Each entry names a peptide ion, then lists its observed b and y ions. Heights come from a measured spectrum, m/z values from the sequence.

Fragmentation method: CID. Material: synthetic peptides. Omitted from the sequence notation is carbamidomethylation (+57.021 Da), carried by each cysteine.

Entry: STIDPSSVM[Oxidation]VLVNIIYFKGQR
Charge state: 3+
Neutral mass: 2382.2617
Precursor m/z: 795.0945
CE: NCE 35
m/z | I(rel) | assignment
302.171 | 1 | b3
303.178 | 1 | y2
318.185 | 1 | y5^2+
360.199 | 1 | y3
417.198 | 8 | b4
456.259 | 1 | y7^2+
488.294 | 1 | y4
514.251 | 1 | b5
569.822 | 1 | y9^2+
601.283 | 1 | b6
619.356 | 1 | y10^2+
635.362 | 1 | y5
675.898 | 2 | y11^2+
688.315 | 1 | b7
725.432 | 2 | y12^2+
787.383 | 1 | b8
798.426 | 1 | y6
798.950 | 1 | y13^2+
848.484 | 3 | y14^2+
892.000 | 2 | y15^2+
911.510 | 1 | y7
934.419 | 1 | b9
935.516 | 6 | y16^2+
984.043 | 100 | y17^2+
1012.542 | 1 | b18^2+
1024.594 | 1 | y8
1138.637 | 1 | y9
1146.571 | 1 | b11
1148.622 | 1 | y20^2+
1237.705 | 1 | y10
1350.789 | 1 | y11
1359.682 | 1 | b13
1596.893 | 1 | y13
1967.078 | 1 | y17

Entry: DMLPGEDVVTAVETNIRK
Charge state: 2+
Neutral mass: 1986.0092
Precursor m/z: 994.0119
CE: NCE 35
m/z | I(rel) | assignment
303.214 | 1 | y2
360.159 | 2 | b3
416.298 | 1 | y3
457.212 | 1 | b4
514.233 | 1 | b5
516.296 | 2 | y9^2+
530.341 | 2 | y4
615.364 | 2 | y11^2+
631.389 | 9 | y5
643.276 | 1 | b6
737.399 | 2 | y13^2+
758.303 | 2 | b7
760.431 | 13 | y6
765.910 | 2 | y14^2+
814.436 | 100 | y15^2+
857.371 | 6 | b8
859.500 | 11 | y7
870.978 | 16 | y16^2+
930.537 | 18 | y8
936.498 | 26 | y17^2+
956.439 | 6 | b9
1031.584 | 17 | y9
1057.487 | 1 | b10
1128.524 | 3 | b11
1130.653 | 10 | y10
1227.593 | 3 | b12
1229.721 | 8 | y11
1344.748 | 5 | y12
1356.635 | 1 | b13
1457.683 | 1 | b14
1473.791 | 5 | y13
1530.812 | 4 | y14
1571.726 | 1 | b15
1627.865 | 9 | y15
1684.810 | 4 | b16
1840.911 | 1 | b17

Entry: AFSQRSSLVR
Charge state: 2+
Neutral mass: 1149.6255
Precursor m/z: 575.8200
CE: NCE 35
m/z | I(rel) | assignment
175.119 | 31 | y1
219.113 | 9 | b2
274.187 | 7 | y2
281.171 | 1 | y5^2+
306.145 | 4 | b3
339.172 | 4 | b6^2+
359.222 | 6 | y6^2+
382.688 | 3 | b7^2+
387.271 | 9 | y3
423.251 | 8 | y7^2+
434.203 | 5 | b4
439.230 | 8 | b8^2+
466.767 | 19 | y8^2+
474.303 | 21 | y4
488.764 | 9 | b9^2+
540.301 | 21 | y9^2+
561.336 | 86 | y5
590.305 | 14 | b5
677.337 | 9 | b6
717.437 | 5 | y6
764.369 | 6 | b7
845.495 | 1 | y7
877.453 | 38 | b8
932.527 | 5 | y8
976.521 | 100 | b9
1079.596 | 1 | y9